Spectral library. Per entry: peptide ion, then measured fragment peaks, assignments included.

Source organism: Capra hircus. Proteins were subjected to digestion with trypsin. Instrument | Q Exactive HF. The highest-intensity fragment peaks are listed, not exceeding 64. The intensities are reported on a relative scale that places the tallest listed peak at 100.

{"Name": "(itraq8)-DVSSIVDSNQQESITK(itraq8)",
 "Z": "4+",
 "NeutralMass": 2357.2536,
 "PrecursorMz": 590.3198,
 "mz": [101.071,109.239,110.072,141.092,145.101,147.110,149.116,169.021,171.113,171.186,173.129,201.125,201.182,203.185,205.191,215.103,219.193,221.195,223.201,227.422,243.109,276.686,290.592,294.668,297.158,305.210,334.142,337.521,345.226,346.430,360.175,371.160,404.278,419.236,420.236,451.316,475.314,503.337,519.308,522.351,523.351,524.307,552.363,588.329,606.338,657.342,675.359,693.370,752.478,788.439,806.449,807.466,881.519,1020.528,1896.299],
 "abundance": [13.0,10.2,13.8,17.5,23.4,27.8,19.3,10.7,11.3,11.9,17.0,15.8,36.5,27.9,15.1,11.2,25.6,40.6,21.7,13.5,12.9,12.3,9.9,10.5,9.6,21.5,11.7,10.6,21.9,10.1,15.3,10.4,23.4,8.9,100.0,59.4,14.2,11.9,29.4,11.8,12.2,22.3,93.1,30.8,25.0,16.8,49.7,58.4,11.2,18.3,27.8,10.4,14.8,11.5,12.2],
 "ion": ["Q immonium","","","","","","","","","","","","","","","int. VD","","","","","int. NQ","y2^2","","","","whole tag","","","","","","","","","b1","y1","","","b2","","","","y2","b3-H2O","b3","","b4-H2O","b4","y4","b5-H2O","b5","","y5","",""]}
ID confidence: high

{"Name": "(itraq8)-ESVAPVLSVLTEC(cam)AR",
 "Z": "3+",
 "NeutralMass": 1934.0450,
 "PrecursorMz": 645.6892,
 "mz": [110.071,145.101,154.928,169.134,171.062,171.138,175.119,197.128,201.183,227.424,260.659,295.194,379.239,400.273,404.275,406.186,434.250,451.315,503.278,521.284,602.348,620.354,636.275,691.386,692.399,749.361,788.453,848.435,849.447,887.515,935.466,1141.291],
 "abundance": [9.7,9.8,9.1,36.9,12.3,10.2,19.9,15.0,10.2,57.8,10.0,9.9,11.1,10.2,10.2,13.7,19.7,11.9,15.3,27.2,10.8,44.3,32.1,100.0,24.2,34.0,16.1,11.0,16.1,27.7,26.4,11.9],
 "ion": ["","","","int. PV-CO","","","y1","int. PV","","","","","","","","y3","b1","","b2-H2O","b2","b3-H2O","b3","y5","b4","","y6","b5","y7","","b6","y8",""]}
ID confidence: high

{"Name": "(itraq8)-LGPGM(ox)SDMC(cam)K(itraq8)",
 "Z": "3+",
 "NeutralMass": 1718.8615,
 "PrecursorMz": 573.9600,
 "mz": [104.053,110.071,127.087,129.103,133.043,139.087,141.093,141.103,143.108,145.100,147.109,149.116,153.107,155.082,157.097,159.103,163.111,171.077,175.119,183.149,201.182,203.184,205.190,212.104,219.193,221.195,223.201,267.147,286.689,302.118,304.225,305.209,306.173,315.200,323.219,359.138,390.299,393.164,418.293,440.177,448.739,451.314,475.314,499.297,504.177,539.295,539.773,556.321,561.199,609.825,611.346,623.820,629.388,638.334,651.831,652.330,669.411,742.386,764.886,766.454,823.483,914.485,944.443,978.492],
 "abundance": [40.9,23.0,20.2,6.1,24.4,13.3,13.2,15.6,7.1,17.1,33.1,12.2,16.4,29.3,5.6,8.4,9.4,5.9,10.4,10.2,44.4,33.0,22.4,17.0,35.2,23.7,13.2,6.1,5.9,7.0,12.7,29.4,8.5,7.7,9.7,10.1,15.7,6.5,94.4,5.9,5.8,63.1,100.0,9.4,9.5,7.8,24.7,26.9,7.2,7.9,47.5,6.3,60.2,7.1,7.5,36.7,8.4,15.0,7.0,10.3,9.9,11.6,6.4,9.0],
 "ion": ["M immonium","","","","C(cam) immonium","","","","","","","","","","","","","","","","","","","int. GPG","","","","","","int. PGM(ox)","","whole tag","y2^2","","","int. GPGM(ox)","a1","","b1","","","y1","b2","","","","","","","","y2","","b4","","","","","y3","","","","b7-CH4SO","y5",""]}
ID confidence: high

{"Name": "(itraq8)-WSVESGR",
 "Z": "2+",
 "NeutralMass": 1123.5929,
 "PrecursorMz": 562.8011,
 "mz": [101.071,102.055,110.071,112.087,130.066,136.076,139.086,141.091,141.104,143.109,145.101,147.109,149.116,153.107,157.097,158.093,159.103,163.111,165.118,175.119,187.108,201.182,203.184,205.190,215.115,217.134,219.193,221.194,223.202,229.118,232.141,274.120,284.678,298.176,298.674,302.146,304.226,305.207,319.172,323.221,327.186,355.184,355.696,361.230,362.230,384.206,448.213,451.314,453.709,459.283,463.294,491.286,547.285,560.307,578.321,634.315,802.379,803.365,820.395,960.482,976.489,978.493,982.504,984.504],
 "abundance": [7.0,10.9,86.5,17.3,13.9,7.6,12.7,18.5,6.7,8.7,21.6,25.7,6.7,13.6,10.0,22.4,17.5,20.7,9.1,41.2,6.0,48.2,43.5,24.1,10.0,11.3,18.5,16.1,8.6,7.2,7.1,7.0,24.3,7.3,30.5,16.1,6.9,13.0,36.0,9.2,6.4,6.9,31.9,13.7,48.6,8.0,13.0,12.2,5.8,11.2,6.4,9.8,12.8,7.7,8.2,42.0,14.7,6.0,100.0,7.2,9.1,22.2,10.6,6.9],
 "ion": ["","E immonium","","R-NH3 immonium","","","","","","","","","","","","y1-NH3","","","","y1","","","","","y2-NH3","","","","","","y2","","","","","y3-NH3","","","y3","","","","","","","","y4","","","","a1","b1","y5","b2-H2O","b2","y6","","","","","","","",""]}
ID confidence: high